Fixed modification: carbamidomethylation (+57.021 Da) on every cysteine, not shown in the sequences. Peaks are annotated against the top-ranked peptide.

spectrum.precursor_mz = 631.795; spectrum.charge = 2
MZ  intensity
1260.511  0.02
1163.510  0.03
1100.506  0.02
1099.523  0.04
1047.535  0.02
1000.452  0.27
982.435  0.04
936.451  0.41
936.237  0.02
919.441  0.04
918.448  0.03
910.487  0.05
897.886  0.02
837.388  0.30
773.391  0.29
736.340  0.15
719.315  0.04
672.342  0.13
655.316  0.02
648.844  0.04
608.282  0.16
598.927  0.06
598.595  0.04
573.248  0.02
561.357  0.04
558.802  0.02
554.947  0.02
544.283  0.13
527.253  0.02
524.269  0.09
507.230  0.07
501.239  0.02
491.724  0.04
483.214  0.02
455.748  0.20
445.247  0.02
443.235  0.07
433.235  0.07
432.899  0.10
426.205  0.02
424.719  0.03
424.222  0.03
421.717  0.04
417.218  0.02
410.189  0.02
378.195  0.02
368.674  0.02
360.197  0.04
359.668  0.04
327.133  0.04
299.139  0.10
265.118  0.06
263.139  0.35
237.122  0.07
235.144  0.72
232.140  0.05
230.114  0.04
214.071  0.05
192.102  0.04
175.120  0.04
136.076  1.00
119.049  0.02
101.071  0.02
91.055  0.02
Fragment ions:
y_1 +R	175.120
y_2 +G	232.140
y_3 +Q	360.197
y_4 +M[Oxidation]	507.230
y_5 +T	608.282
y_6 +Q	736.340
y_6^2	368.674
y_7 +T	837.388
y_8 +Y	1000.452
y_9 +Y	1163.510
b_2 +VY	263.139
b_3 +Y	426.205
b_4 +T	527.253
b_5 +Q	655.316
y_4-CH4SO	443.235
y_5-CH4SO	544.283
y_6-CH4SO	672.342
y_6-NH3	719.315
y_6-H2O^2	359.668
y_7-CH4SO	773.391
y_7-H2O^2	410.189
y_8-CH4SO	936.451
y_8-H2O	982.435
y_8-H2O^2	491.724
y_9-CH4SO	1099.523
y_9-H2O^2	573.248
a_2	235.144
TQ internal	230.114
YT-CO internal	237.122
YT internal	265.118
YY-CO internal	299.139
YY internal	327.133
immonium Q	101.071
immonium Y	136.076
Candidate: VYYTQTM[Oxidation]QGR
Certainty: very high, 99%
Molecular formula: C54H83N15O18S
Theoretical neutral mass: 1261.5761 Da
Taxon: Dreissena polymorpha
Stretches of unproven order: none

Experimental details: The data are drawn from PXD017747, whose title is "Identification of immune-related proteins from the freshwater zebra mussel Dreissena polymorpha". Species: Dreissena polymorpha. The protease here was trypsin. Spectra from Q Exactive HF.